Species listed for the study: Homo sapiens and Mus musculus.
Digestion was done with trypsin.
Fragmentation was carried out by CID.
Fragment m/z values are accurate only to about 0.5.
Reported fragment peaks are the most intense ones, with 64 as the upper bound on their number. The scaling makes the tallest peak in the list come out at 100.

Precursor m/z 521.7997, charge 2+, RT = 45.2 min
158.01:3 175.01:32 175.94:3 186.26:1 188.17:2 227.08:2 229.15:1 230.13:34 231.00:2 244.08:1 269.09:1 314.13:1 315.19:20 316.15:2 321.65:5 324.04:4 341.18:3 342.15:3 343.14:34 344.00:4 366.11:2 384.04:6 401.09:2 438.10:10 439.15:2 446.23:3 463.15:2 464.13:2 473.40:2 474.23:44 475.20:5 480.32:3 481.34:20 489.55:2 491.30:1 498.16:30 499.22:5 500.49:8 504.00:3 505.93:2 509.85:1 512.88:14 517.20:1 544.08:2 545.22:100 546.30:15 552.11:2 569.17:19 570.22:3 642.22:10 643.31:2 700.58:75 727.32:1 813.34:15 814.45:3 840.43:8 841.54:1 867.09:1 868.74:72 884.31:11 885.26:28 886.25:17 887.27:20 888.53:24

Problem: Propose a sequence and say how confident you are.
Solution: [TMT6plex]-IMAPPER, 90%

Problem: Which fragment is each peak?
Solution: 158.01 y1-NH3+, 175.01 y1+, 315.19 a1+, 343.14 b1+, 384.04 y3-NH3+, 401.09 y3+, 446.23 a2+, 474.23 b2+, 475.20 b2+ M+1, 498.16 y4+, 499.22 y4+ M+1, 512.88 precursor-H2O++, 545.22 b3+, 546.30 b3+ M+1, 569.17 y5+, 570.22 y5+ M+1, 642.22 b4+, 643.31 b4+ M+1, 840.43 a6+

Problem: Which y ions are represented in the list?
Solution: y1, y3, y4 and y5.

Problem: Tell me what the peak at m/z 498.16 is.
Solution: m/z 498.16 represents y4+, namely the last 4 residues (PPER), charge 1+.

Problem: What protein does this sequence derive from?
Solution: Capping protein inhibiting regulator of actin like (Cracdl, E9Q3M9, Mus musculus), residues 498 to 504.